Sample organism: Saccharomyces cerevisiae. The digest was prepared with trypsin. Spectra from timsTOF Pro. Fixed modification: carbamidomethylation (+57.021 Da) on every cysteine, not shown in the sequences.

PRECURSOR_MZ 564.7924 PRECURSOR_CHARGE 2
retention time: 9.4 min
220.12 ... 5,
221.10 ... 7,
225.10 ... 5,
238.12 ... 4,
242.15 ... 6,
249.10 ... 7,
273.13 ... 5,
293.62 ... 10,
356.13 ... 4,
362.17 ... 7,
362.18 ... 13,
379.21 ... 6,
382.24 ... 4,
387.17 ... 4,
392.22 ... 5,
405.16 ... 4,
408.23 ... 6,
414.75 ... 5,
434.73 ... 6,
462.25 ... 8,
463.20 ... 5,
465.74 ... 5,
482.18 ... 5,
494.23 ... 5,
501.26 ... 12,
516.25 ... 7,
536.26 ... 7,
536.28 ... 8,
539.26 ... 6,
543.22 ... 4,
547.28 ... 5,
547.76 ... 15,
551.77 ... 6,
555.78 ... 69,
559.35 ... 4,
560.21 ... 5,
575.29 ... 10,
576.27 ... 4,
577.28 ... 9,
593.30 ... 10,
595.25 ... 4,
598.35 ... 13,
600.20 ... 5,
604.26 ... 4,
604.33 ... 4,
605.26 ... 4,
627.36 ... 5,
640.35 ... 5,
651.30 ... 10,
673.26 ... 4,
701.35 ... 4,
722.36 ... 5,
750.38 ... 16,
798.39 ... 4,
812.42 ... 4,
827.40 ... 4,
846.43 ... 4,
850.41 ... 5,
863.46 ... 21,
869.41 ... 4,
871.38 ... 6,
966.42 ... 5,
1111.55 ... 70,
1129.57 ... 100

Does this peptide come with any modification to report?
None.

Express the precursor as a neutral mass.
1127.570 Da, the result of (m/z minus 1.00728) times 2.

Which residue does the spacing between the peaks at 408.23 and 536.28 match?
A difference of 128.05 is observed; it matches glutamine (Q), residue mass 128.06.

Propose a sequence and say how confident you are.
QHIVDQFNK
Confidence in the match: near certain
Not ruled out: none

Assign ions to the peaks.
b2-NH3	249.10
b3-NH3	362.18
b3	379.21
y3	408.23
y4	536.28
precursor-H2O++	555.78
b5-H2O	575.29
b5-NH3	576.27
b5	593.30
y5	651.30
y6	750.38
y7-NH3	846.43
b7-H2O	850.41
y7	863.46

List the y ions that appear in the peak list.
y3, y4, y5, y6 and y7.

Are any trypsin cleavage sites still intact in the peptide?
Zero missed sites.

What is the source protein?
ATP-dependent RNA helicase DBP9 (DBP9, Q06218), residues 313 to 321.